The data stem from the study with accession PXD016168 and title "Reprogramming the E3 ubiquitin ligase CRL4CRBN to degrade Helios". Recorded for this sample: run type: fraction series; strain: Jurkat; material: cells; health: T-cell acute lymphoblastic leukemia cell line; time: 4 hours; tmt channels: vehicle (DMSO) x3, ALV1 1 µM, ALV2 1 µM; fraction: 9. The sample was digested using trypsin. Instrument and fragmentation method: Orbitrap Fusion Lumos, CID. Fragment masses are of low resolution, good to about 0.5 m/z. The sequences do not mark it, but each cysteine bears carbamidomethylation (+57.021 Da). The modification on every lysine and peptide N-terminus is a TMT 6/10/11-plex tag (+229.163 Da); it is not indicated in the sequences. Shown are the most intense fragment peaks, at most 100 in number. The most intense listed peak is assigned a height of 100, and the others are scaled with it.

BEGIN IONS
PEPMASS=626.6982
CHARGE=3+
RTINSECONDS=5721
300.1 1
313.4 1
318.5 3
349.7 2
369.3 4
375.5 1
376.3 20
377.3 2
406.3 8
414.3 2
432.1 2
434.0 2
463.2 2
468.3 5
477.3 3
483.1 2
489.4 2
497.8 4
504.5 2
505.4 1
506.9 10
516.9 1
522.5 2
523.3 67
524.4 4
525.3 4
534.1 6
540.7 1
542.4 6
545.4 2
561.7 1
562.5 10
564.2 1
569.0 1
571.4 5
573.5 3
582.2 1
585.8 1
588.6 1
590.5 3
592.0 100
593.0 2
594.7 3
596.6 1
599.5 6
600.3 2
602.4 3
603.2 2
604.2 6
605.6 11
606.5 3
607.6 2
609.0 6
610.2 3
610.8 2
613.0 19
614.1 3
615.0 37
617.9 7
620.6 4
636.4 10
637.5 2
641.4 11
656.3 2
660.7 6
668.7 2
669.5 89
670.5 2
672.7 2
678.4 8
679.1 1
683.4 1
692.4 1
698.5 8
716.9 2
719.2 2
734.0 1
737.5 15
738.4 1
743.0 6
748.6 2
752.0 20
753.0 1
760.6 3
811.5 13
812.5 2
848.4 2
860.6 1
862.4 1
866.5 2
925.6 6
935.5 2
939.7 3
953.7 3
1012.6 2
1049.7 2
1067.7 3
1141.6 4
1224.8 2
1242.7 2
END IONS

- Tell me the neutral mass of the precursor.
  By the relation M = (m/z − 1.00728) × 3, M is 1877.073 Da.

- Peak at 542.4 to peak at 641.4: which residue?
  With a residue mass of 99.1, valine (V) matches the gap of 99.0.

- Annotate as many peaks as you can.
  {"376.3": "y1 +K", "523.3": "y2 +M[Oxidation]", "636.4": "y3 +I", "737.5": "y4 +T", "369.3": "y4++", "866.5": "y5 +E", "953.7": "y6 +S", "477.3": "y6++", "1067.7": "y7 +N", "542.4": "b4", "641.4": "b5 +V", "698.5": "b6 +G", "811.5": "b7 +I", "406.3": "b7++", "925.6": "b8 +N", "1012.6": "b9 +S", "506.9": "b9++", "1141.6": "b10 +E", "571.4": "b10++", "678.4": "b12++ +TI", "752.0": "b13++ +M[Oxidation]", "497.8": "b9-H2O++", "562.5": "b10-H2O++", "613.0": "b11-H2O++", "377.3": "y1 M+1", "637.5": "y3 M+1", "738.4": "y4 M+1", "812.5": "b7 M+1"}

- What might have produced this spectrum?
  AAAVVGINSETIM[Oxidation]K (prob. 99%)

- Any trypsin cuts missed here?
  No missed cleavages.

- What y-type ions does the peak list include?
  y1, y2, y3, y4, y5, y6 and y7.